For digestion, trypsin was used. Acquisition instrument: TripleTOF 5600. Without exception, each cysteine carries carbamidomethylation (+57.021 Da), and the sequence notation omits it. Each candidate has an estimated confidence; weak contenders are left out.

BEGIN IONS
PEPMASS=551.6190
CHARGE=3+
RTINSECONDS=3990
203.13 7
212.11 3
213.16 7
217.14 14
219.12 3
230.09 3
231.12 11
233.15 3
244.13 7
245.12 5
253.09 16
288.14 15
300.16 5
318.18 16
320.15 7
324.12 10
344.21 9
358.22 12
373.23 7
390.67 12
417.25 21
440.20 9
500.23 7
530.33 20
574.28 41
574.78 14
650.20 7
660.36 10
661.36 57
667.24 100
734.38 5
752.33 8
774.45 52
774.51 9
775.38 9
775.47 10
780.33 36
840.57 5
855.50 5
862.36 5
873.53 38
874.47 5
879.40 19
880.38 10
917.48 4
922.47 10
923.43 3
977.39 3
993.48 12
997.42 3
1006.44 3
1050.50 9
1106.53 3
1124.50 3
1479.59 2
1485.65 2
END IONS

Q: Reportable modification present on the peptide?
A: No reportable modification.

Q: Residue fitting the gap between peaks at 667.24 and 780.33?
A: The residue mass of leucine or isoleucine (L/I) is 113.08, which matches the gap of 113.09.

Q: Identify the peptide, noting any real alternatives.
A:
#1 DHADNNIVIMLVGNK, firm

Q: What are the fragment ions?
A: 213.16 int IV; 244.13 y2-NH3; 253.09 b2; 318.18 y3; 390.67 b7 2+; 417.25 y4; 440.20 b8 2+; 530.33 y5; 661.36 y6; 667.24 b6; 752.33 a7; 774.45 y7; 780.33 b7; 862.36 b8-NH3; 873.53 y8; 879.40 b8

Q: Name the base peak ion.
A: m/z 667.24 is due to b6, that is, the first 6 residues (DHADNN), charge 1+.

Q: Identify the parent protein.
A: small monomeric GTPase (LOC110508894, A0A8C7LTZ5), residues 117 to 131; it is shared, with other genes numbering 5.

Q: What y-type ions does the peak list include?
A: y3, y4, y5, y6, y7 and y8.

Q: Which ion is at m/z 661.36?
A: Ion: y6. m/z: 661.36. Corresponds to the last 6 residues (MLVGNK), charge 1+.